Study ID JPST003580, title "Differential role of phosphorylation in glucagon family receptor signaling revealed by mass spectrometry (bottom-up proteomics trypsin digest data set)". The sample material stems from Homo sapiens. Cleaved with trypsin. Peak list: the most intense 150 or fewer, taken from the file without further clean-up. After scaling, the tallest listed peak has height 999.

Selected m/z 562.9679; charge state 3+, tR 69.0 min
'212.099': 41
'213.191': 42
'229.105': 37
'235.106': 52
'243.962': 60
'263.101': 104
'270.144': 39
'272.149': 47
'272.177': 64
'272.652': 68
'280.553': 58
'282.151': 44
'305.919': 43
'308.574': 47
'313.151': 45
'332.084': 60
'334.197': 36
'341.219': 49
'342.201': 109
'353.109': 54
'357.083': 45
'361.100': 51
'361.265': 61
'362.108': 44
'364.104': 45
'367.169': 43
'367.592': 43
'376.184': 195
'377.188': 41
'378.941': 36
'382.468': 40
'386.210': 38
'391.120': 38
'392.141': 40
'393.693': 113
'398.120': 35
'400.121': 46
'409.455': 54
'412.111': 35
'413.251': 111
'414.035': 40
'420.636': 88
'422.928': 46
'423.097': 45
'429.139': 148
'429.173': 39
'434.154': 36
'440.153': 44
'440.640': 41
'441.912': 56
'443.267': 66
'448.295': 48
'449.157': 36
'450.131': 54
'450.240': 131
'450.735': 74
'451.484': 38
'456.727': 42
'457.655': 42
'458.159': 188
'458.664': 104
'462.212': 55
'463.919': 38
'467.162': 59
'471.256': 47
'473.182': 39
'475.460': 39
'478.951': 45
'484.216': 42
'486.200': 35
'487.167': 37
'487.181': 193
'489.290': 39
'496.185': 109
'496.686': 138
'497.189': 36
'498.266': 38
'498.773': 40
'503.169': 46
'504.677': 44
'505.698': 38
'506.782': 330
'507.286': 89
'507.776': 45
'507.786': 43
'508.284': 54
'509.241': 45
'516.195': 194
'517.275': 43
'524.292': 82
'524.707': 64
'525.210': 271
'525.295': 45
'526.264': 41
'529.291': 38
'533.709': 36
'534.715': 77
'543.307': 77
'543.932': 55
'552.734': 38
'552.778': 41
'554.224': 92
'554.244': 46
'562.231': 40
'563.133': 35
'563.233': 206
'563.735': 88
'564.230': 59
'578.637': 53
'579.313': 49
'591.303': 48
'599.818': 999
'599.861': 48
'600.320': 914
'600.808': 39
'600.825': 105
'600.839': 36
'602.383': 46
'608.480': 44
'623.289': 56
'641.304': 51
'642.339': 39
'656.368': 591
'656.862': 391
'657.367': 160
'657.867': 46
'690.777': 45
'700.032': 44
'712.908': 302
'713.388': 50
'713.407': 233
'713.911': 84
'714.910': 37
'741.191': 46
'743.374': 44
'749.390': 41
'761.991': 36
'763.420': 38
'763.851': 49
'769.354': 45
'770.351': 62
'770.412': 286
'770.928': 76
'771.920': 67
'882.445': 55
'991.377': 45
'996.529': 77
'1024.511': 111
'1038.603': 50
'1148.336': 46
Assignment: FDLLWLIQDRPDR
Probability: 0.99
Modified residues: none
Formula: C78H119N21O21
Calculated mass: 1685.8889 Da
Precursor mass error: -4.2 ppm
Explained intensity: 42%
From protein: DNA replication licensing factor MCM7 (MCM7, P33993)
Protein positions: 515-527
Neutral mass: 1685.882 Da
Order not fixed by the main ion series: Q8-D9, R10-R13
Interpreted peaks: [(543.307, "y4"), (272.149, "y4++"), (393.693, "y6++"), (450.240, "y7++"), (506.782, "y8++"), (599.818, "y9++"), (656.368, "y10++"), (712.908, "y11++"), (770.412, "y12++"), (263.101, "b2"), (376.184, "b3"), (526.264, "y4-NH3"), (641.304, "y5-NH3"), (769.354, "y6-NH3"), (882.445, "y7-NH3"), (498.266, "y8-NH3++"), (591.303, "y9-NH3++"), (471.256, "b4-H2O"), (642.339, "b10-NH3++"), (235.106, "a2"), (342.201, "int. DLL"), (413.251, "int. LLW"), (484.216, "int. DRPD"), (377.188, "b3 isotope"), (507.286, "y8++ isotope"), (507.786, "y8++ 2nd isotope"), (508.284, "y8++ 3rd isotope"), (600.320, "y9++ isotope"), (600.825, "y9++ 2nd isotope"), (713.407, "y11++ isotope"), (713.911, "y11++ 2nd isotope")]